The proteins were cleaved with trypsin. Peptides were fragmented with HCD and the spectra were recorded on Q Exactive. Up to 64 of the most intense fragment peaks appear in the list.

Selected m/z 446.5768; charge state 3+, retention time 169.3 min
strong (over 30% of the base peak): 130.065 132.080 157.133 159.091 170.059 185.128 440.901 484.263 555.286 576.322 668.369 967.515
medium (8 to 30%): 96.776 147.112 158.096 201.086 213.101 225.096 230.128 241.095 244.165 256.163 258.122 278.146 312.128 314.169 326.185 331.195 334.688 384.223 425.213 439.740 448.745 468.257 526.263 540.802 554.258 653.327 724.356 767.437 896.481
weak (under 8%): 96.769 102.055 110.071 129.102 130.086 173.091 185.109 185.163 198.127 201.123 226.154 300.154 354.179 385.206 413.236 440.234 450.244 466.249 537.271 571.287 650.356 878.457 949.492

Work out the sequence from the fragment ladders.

At charge 3+, a precursor m/z of 446.5768 gives a neutral mass of 1336.709 Da.

y series | from C-terminus | start H2O + H+ (19.018):
y1 147.112: +128.094 = K
y2 244.165: +97.053 = P
y3 331.195: +87.030 = S
y4 468.257: +137.062 = H
y5 555.286: +87.029 = S
y6 668.369: +113.083 = L/I
y7 767.437: +99.068 = V
y8 896.481: +129.044 = E
y9 967.515: +71.034 = A
Taking the last y ion from MH+ leaves 370.20 = a gap that this step does not resolve

b series, N-terminal residue first, counted from a proton (1.007):
b2 258.122: +257.115 = a gap that fits A + W, or E + Q (order open)
b 571.287: +313.165 = a gap that this step does not resolve

Given the precursor mass, the b ion at 258.122 and the y ion at 967.515 break bonds that are 113.09 apart: L/I

These steps get as far as [gap 257.115]LAEVLSHSPK, leaving the gaps open. L stands for leucine or isoleucine, which have the same mass.

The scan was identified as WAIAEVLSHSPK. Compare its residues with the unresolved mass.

257.115 Da is WA, whose residues add up to 257.116.
Its calculated mass is 1336.714 Da, and the precursor gives 1336.709.

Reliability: 99%
Fragment annotation: y1 (147.11), y2 (244.17), y3 (331.20), y4 (468.26), y5 (555.29), y5 2+ (278.15), y6 (668.37), y6 2+ (334.69), y7 (767.44), y7 2+ (384.22), y8 (896.48), y8 2+ (448.75), y9 (967.52), y9 2+ (484.26), y10 2+ (540.80), y11 2+ (576.32), b2 (258.12), b5 (571.29), y1-H2O (129.10), y1-NH3 (130.09), y2-H2O (226.15), y3-NH3 (314.17), y4-H2O (450.24), y5-H2O (537.27), y6-H2O (650.36), y8-H2O 2+ (439.74), y8-NH3 2+ (440.23), a2 (230.13), parent-NH3 3+ (440.90), internal-AI-CO (157.13), internal-AE-CO (173.09), internal-AI (185.13), internal-AE (201.09), internal-LS (201.12), internal-SH (225.10), internal-AIA (256.16), internal-AEV (300.15), internal-SHS (312.13), internal-AIAE (385.21), internal-IAEV (413.24), internal-LSHS (425.21), imm. E (102.06), imm. H (110.07), imm. W (159.09)